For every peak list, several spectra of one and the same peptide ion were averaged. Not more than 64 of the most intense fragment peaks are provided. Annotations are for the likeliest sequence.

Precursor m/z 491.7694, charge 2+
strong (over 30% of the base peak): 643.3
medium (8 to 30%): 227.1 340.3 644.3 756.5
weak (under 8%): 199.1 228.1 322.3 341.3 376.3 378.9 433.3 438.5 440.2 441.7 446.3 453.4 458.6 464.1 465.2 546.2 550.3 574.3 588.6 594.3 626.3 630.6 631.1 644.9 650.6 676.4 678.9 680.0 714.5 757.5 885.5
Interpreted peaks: 199.1: a2; 227.1: b2; 340.3: b3; 378.9: y7²⁺; 433.3: y4; 546.2: y5; 550.3: b5; 643.3: y6; 644.3: y6+i; 756.5: y7; 757.5: y7+i
Candidates, best first:
1) PEIPLGSNR (0.99)
PTMs: none
Molecular formula: C42H71N13O14
Calculated monoisotopic mass: 981.5243 Da
Bond coverage: 4 of 8
From protein: Inner membrane protein YagU (yagU, P0AAA1)
Residues: 196-204
Protein's organism: Escherichia coli

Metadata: The sample derives from Escherichia coli. Fragmentation by CID. Fragment tolerance: 0.5 m/z.